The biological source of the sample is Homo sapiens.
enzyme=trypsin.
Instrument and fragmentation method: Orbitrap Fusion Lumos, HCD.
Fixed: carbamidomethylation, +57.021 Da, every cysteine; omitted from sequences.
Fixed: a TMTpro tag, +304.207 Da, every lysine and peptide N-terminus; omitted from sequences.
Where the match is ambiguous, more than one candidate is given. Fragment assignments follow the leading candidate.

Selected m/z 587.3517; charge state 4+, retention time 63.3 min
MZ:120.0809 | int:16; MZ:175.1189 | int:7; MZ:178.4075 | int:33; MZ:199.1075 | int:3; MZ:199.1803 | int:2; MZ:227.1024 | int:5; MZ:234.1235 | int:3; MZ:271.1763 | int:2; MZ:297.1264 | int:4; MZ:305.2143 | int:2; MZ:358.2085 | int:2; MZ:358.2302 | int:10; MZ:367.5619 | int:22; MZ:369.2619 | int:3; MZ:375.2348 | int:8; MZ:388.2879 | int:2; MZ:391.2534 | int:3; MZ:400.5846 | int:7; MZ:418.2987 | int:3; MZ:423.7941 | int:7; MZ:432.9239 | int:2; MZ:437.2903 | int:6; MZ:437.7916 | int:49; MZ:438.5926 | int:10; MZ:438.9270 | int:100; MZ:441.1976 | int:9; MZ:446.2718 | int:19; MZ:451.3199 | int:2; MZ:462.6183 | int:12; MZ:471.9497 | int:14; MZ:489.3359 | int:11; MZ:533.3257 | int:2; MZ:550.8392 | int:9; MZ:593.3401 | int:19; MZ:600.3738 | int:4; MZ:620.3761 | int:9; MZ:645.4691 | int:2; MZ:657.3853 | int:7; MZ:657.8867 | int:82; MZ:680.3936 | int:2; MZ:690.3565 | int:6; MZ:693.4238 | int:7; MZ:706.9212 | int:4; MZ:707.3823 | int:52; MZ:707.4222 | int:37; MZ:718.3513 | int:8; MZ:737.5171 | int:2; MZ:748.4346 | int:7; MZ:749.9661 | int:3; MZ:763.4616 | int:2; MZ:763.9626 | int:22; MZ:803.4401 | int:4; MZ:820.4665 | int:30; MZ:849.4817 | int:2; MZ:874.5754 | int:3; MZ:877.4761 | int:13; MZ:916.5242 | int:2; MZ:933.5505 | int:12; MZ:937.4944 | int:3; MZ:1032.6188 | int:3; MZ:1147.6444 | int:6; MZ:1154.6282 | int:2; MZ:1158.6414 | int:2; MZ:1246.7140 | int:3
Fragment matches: 175.1189 (y1 +R), 375.2348 (y3 +SL), 446.2718 (y4 +A), 593.3401 (y5 +F), 707.3823 (y6 +N), 820.4665 (y7 +I), 933.5505 (y8 +L), 1032.6188 (y9 +V), 1147.6444 (y10 +D), 1246.7140 (y11 +V), 737.5171 (b1 +K), 369.2619 (b1++), 874.5754 (b2 +H), 437.7916 (b2++), 550.8392 (b4++ +PE), 367.5619 (b4+++), 600.3738 (b5++ +V), 400.5846 (b5+++), 657.8867 (b6++ +D), 438.9270 (b6+++), 707.4222 (b7++ +V), 471.9497 (b7+++), 763.9626 (b8++ +L), 271.1763 (y2-NH3), 358.2085 (y3-NH3), 690.3565 (y6-NH3), 803.4401 (y7-NH3), 916.5242 (y8-NH3), 199.1075 (int(PE-CO)), 227.1024 (int(PE)), 441.1976 (int(PEVD)), 120.0809 (immonium F), 305.2143 (cleaved tag)
Top hit: KHPEVDVLINFASLR
Reliability: confident, 99%
PTMs: only the fixed ones
Theoretical neutral mass: 2345.3716 Da
Precursor mass error: +2.6 ppm
Bond coverage: 12 of 14
Order not fixed by the main ion series: P3-E4, S13-L14